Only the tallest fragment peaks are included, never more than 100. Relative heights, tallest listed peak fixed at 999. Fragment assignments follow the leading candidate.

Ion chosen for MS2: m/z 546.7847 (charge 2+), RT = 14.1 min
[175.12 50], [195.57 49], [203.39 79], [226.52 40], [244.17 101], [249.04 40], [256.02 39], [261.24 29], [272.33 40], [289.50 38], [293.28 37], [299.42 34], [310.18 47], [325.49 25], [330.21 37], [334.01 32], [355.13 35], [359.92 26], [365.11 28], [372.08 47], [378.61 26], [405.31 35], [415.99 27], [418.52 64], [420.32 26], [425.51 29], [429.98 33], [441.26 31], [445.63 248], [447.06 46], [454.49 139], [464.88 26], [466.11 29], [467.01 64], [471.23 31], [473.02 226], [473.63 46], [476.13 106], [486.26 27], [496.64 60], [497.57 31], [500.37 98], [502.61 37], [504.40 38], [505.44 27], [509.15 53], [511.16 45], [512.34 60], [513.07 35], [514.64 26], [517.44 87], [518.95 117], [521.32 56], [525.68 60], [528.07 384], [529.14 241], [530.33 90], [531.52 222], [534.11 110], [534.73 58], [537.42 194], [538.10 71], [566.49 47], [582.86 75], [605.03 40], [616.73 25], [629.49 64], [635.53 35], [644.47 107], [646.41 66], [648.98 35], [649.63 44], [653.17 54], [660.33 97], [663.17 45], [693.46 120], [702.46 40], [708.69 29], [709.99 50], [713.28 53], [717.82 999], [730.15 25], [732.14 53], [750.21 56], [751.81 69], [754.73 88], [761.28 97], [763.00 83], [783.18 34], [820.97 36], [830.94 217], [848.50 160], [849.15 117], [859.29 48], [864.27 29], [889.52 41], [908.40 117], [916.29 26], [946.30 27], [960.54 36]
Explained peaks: 244.17 y2 +PK; 660.33 y6; 761.28 y7 +T; 908.40 y8 +M(+15.99); 534.11 b5; 750.21 b7 +DT; 849.15 b8 +V; 946.30 b9 +P
Possible sequences:
1. AIM(+15.99)TTDTVPK - 0.99
Modifications: oxidation on M3 | Chemical formula: C46H81N11O17S | Share of listed intensity explained: 9% | Protein: Arginine biosynthesis bifunctional protein ArgJ (argJ, A0A2T5IIL9) | Residues: 149-158 | Species: Trichococcus patagoniensis

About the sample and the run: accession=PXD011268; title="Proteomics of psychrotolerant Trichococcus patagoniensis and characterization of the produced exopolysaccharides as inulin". The sample analysed here came from Trichococcus patagoniensis. Experimental condition: strain: DSM 18806T; material: cells; treatment: growth at 30 °C; extract: French press lysate, in-gel tryptic digest; fraction: gel slice d. The digestion used trypsin. Measured on LTQ Orbitrap (CID). Fragment tolerance: 0.5 m/z.